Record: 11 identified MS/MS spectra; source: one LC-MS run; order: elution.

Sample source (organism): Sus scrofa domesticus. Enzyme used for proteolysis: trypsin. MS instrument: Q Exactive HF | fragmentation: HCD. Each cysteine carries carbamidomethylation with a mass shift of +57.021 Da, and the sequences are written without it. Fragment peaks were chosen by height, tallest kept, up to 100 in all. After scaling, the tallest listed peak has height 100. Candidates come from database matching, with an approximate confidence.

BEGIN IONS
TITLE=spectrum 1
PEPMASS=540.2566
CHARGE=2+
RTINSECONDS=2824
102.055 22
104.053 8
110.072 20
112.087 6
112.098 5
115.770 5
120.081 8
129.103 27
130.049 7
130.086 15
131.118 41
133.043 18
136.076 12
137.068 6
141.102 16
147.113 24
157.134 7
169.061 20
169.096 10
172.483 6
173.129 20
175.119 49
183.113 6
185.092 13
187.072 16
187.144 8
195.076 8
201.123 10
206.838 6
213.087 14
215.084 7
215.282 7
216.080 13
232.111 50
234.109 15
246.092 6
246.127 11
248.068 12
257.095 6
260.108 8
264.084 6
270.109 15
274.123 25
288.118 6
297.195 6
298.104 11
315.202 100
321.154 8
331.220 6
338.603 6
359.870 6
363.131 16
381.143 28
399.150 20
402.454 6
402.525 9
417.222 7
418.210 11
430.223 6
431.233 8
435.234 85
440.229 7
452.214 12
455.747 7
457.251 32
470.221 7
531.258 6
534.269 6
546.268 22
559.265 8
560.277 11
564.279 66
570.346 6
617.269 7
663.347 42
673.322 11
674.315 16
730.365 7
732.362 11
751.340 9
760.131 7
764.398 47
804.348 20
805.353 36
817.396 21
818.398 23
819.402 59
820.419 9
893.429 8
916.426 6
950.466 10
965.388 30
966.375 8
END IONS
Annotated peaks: y1 +R (175.119) | y3 +PY (435.234) | y4 +E (564.279) | y5 +V (663.347) | y6 +T (764.398) | y7 +E (893.429) | y8 +G (950.466) | b2 +EG (187.072) | y2-NH3 (321.154) | y3-H2O (417.222) | y3-NH3 (418.210) | y4-H2O (546.268) | b2-H2O (169.061) | b3-H2O (298.104) | b4-H2O (399.150) | a1 (102.055) | a3 (288.118) | prec-H2O(2+) (531.258) | R-NH3 immonium (112.087) | Y immonium (136.076)
Proposed peptide: EGETVEPYR - 0.90
Observed mass: 1078.499 Da

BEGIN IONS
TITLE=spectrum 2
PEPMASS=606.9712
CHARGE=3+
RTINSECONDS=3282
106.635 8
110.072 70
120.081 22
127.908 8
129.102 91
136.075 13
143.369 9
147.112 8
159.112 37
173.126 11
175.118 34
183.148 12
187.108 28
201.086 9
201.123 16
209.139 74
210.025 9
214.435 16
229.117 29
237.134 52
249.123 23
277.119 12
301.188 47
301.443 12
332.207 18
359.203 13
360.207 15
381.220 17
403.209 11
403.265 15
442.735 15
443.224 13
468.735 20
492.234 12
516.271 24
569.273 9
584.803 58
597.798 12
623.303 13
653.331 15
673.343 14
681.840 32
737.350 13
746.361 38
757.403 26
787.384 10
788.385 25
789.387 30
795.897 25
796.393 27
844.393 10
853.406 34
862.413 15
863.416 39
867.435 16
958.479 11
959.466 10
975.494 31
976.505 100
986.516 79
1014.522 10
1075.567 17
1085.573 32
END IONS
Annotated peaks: y1 +R (175.118) | y8(2+) (442.735) | y9(2+) +F (516.271) | y10(2+) +H (584.803) | y11(2+) +H (653.331) | y12(2+) +G (681.840) | y13(2+) +E (746.361) | y14(2+) +V (795.897) | y15(2+) +D (853.406) | y15(3+) (569.273) | b2 +ID (229.117) | y8-NH3 (867.435) | y13-H2O(2+) (737.350) | y14-NH3(2+) (787.384) | a2 (201.123) | H immonium (110.072) | F immonium (120.081) | y14(2+) isotope (796.393)
Proposed peptide: IDVEGHHFGPSSPQRR - 0.99
Observed mass: 1817.892 Da
Further peaks fit a co-eluting peptide: KVTQLDLDGPK [z=2] - y1 (147.112) | y3 (301.188) | y7 (757.403) | y9 (986.516) | y10 (1085.573)

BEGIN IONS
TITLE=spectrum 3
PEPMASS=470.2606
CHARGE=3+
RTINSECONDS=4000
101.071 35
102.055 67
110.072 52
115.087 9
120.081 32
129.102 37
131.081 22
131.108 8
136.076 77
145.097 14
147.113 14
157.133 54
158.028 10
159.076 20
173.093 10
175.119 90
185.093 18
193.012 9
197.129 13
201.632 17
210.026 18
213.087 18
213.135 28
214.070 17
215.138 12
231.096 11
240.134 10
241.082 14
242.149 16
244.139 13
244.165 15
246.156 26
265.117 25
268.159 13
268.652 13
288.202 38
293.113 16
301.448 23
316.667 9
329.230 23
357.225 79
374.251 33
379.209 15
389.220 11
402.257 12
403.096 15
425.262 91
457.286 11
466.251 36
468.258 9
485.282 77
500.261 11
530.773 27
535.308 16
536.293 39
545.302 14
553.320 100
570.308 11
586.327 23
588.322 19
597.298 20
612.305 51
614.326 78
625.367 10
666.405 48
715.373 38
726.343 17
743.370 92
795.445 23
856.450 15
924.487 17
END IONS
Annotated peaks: y1 +R (175.119) | y2 +L (288.202) | y3 +H (425.262) | y3(2+) (213.135) | y4 +Q (553.320) | y5 +L (666.405) | y6 +E (795.445) | y7 +E (924.487) | b2 +RS (244.139) | b3 +I (357.225) | b4 +Q (485.282) | b5 +E (614.326) | b6 +E (743.370) | b7 +L (856.450) | y4-H2O (535.308) | y4-NH3 (536.293) | y4-NH3(2+) (268.652) | y6-H2O(2+) (389.220) | b4-NH3 (468.258) | b5-NH3 (597.298) | b6-NH3 (726.343) | a3 (329.230) | a4 (457.286) | a5 (586.327) | a6 (715.373) | internal IQ (242.149) | internal LQH (379.209) | Q immonium (101.071) | E immonium (102.055) | H immonium (110.072)
Proposed peptide: RSIQEELQHLR - 0.99
Observed mass: 1407.760 Da

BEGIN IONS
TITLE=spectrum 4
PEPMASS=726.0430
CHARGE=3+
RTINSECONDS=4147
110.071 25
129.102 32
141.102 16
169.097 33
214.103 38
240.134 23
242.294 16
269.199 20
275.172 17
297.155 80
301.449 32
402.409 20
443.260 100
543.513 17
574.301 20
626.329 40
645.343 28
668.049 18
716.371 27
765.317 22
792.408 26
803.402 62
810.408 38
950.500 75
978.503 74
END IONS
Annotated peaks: y3 +AGK (275.172) | y5 +PA (443.260) | y6 +M (574.301) | y7 +A (645.343) | y8 +A (716.371) | y9 +S (803.402) | b6 (626.329) | b8 +PS (810.408) | b10 +PA (978.503) | y1-H2O (129.102) | b8-H2O (792.408) | a10 (950.500) | internal AP-CO (141.102) | internal AP (169.097) | internal APA (240.134) | internal PAQ (297.155)
Proposed peptide: ETRAPAPSPAPAQVSAAMPAAGK - 0.90
Observed mass: 2175.107 Da

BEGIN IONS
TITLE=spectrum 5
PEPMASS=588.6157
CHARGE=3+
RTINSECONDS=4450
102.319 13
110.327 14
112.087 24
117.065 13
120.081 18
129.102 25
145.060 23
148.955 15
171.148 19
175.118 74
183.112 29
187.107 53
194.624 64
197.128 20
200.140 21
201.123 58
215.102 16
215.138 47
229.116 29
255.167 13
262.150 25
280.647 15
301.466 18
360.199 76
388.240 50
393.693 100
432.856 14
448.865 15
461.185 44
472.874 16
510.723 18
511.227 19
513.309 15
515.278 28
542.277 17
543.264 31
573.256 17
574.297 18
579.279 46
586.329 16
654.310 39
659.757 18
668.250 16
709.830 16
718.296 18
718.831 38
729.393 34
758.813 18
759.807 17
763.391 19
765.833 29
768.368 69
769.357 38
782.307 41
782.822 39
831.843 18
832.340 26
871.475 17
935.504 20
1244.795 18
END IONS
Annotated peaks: y1 +R (175.118) | y2 +S (262.150) | y6 (729.393) | y9(2+) +FRD (574.297) | y10(2+) +C (654.310) | y11(2+) +E (718.831) | y12(2+) +V (768.368) | b2 +EV (229.116) | y11-H2O(2+) (709.830) | a2 (201.123) | R-NH3 immonium (112.087) | F immonium (120.081)
Proposed peptide: EVVECFRDPQLESR - 0.99
Observed mass: 1762.825 Da

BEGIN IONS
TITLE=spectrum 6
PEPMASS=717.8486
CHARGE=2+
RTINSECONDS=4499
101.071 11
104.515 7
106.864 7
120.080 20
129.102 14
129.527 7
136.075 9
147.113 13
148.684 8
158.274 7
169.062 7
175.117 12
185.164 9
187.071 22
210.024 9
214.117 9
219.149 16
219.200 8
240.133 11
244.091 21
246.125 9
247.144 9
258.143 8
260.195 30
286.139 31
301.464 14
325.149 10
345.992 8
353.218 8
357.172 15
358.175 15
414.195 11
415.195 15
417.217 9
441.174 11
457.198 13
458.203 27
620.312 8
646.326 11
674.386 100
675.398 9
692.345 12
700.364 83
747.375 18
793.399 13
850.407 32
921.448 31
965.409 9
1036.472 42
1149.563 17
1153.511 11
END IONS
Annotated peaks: y1 +R (175.117) | y4 +GGQ (417.217) | y6 +FQ (692.345) | y7 +T (793.399) | y8 +G (850.407) | y9 +A (921.448) | y10 +D (1036.472) | y11 +I (1149.563) | b2 +EG (187.071) | b3 +V (286.139) | b2-H2O (169.062) | a3 (258.143) | internal DAG (244.091) | Q immonium (101.071) | F immonium (120.080)
Proposed peptide: EGVIDAGTFQGGQR - 0.99
Protein: ADP ribosylation factor interacting protein 1 (ARFIP1, A0A8D1GT58); Location: 161-174; Organism: Sus scrofa; Observed mass: 1433.683 Da

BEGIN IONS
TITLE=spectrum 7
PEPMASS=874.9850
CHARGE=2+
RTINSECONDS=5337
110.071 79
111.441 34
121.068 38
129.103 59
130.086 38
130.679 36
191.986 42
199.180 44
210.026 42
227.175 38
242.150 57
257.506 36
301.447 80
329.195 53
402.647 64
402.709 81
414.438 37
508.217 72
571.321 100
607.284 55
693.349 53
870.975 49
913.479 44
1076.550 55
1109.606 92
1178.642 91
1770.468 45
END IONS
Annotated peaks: y3 +PGR (329.195) | y5 +EL (571.321) | y8 +LND (913.479) | y10 +PV (1109.606) | b2 +IQ (242.150) | b10 (1178.642)
Proposed peptide: IQLREPVLNDELPGR - 0.90
Observed mass: 1747.955 Da

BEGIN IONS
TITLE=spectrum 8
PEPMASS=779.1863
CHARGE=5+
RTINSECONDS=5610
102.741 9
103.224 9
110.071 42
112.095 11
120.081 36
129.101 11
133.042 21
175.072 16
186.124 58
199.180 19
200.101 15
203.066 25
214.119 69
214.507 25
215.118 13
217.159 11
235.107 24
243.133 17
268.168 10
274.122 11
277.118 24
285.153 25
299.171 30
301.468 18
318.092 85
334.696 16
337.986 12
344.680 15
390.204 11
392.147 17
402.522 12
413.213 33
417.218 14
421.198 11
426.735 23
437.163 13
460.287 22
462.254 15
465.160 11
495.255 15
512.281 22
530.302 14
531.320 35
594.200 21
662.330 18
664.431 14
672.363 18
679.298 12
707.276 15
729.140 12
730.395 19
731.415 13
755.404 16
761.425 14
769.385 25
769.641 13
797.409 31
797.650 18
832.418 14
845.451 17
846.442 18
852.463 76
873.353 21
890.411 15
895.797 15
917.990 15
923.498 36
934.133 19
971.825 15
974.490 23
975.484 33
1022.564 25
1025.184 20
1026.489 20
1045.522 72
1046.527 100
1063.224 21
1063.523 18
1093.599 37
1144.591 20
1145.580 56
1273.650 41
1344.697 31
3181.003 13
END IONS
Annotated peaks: y4 (460.287) | y5 +A (531.320) | y6(2+) +H (334.696) | y7 +S (755.404) | y8 +P (852.463) | y8(2+) (426.735) | y9 +A (923.498) | y9(2+) (462.254) | y10 +V (1022.564) | y11 +A (1093.599) | y13(2+) +HL (672.363) | y25(3+) (895.797) | b2 +SD (203.066) | b3 +D (318.092) | b4 +F (465.160) | b5 +E (594.200) | b6 +L (707.276) | a2 (175.072) | a4 (437.163) | H immonium (110.071) | F immonium (120.081) | C(cam) immonium (133.042)
Proposed peptide: SDDFELLCLNGTRKPVTEAQNCHLAVAPSHAVVSR - 0.90
Protein: Lactotransferrin (LTF, A0A8D0N0Q6); Location: 581-615; Organism: Sus scrofa; Observed mass: 3890.895 Da
Further peaks fit a co-eluting peptide: NVAQVAEDTVLQNR [z=2] - b2 (214.119) | b3 (285.153) | b4 (413.213) | y3 (417.218) | b5 (512.281) | y4 (530.302) | y9 (1045.522) | y10 (1144.591)

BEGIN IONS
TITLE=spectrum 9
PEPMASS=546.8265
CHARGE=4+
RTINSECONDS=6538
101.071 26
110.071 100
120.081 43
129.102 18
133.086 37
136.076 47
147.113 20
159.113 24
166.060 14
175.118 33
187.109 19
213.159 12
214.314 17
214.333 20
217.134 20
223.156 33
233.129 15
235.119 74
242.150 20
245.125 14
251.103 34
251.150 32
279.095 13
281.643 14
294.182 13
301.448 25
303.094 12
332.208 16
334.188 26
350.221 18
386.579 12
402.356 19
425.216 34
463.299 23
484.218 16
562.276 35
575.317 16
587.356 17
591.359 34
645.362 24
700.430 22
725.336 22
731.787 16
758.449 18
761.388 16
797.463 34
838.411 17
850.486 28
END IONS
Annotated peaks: y1 +R (175.118) | y5 (645.362) | y6 +I (758.449) | y12(2+) (700.430) | y14(2+) +PP (797.463) | b2 +HI (251.150) | b3 +V (350.221) | b4 +L (463.299) | b5 +Q (591.359) | b3-H2O (332.208) | a2 (223.156) | Q immonium (101.071) | H immonium (110.071)
Proposed peptide: HIVLQPPTIVTQVIEVNKR - 0.90
Observed mass: 2183.277 Da

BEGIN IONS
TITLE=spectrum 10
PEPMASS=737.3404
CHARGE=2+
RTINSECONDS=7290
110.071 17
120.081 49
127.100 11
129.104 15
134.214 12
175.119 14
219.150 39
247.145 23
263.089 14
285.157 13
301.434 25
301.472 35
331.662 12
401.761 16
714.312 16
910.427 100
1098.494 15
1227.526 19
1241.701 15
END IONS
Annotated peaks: y1 +R (175.119) | y5 (714.312) | y7 +PV (910.427) | y9 +GM (1098.494) | y10 +E (1227.526) | b2 +VF (247.145) | a2 (219.150) | F immonium (120.081)
Proposed peptide: VFEGMPVTFMCR - 0.90
Observed mass: 1472.666 Da

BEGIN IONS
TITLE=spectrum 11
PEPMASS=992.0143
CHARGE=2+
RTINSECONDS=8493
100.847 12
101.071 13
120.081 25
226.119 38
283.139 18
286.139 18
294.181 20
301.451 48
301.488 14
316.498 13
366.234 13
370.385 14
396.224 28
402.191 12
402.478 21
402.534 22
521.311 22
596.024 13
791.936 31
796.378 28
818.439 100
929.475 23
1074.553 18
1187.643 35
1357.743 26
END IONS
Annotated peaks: y2 +FK (294.181) | y5 +GGI (521.311) | y8 +PEA (818.439) | y10 +QQ (1074.553) | y11 +L (1187.643) | y13 +GL (1357.743) | y15(2+) +PQ (791.936) | b3 +DGL (286.139) | b8 (796.378) | y9-NH3 (929.475) | internal PQ (226.119) | internal PQG (283.139) | internal PQGL (396.224) | Q immonium (101.071) | F immonium (120.081)
Proposed peptide: DGLDPQGLLQQPEAGGIFK - 0.90
Protein: Regucalcin (RGN, Q06AA3); Location: 265-283; Organism: Sus scrofa; Observed mass: 1982.014 Da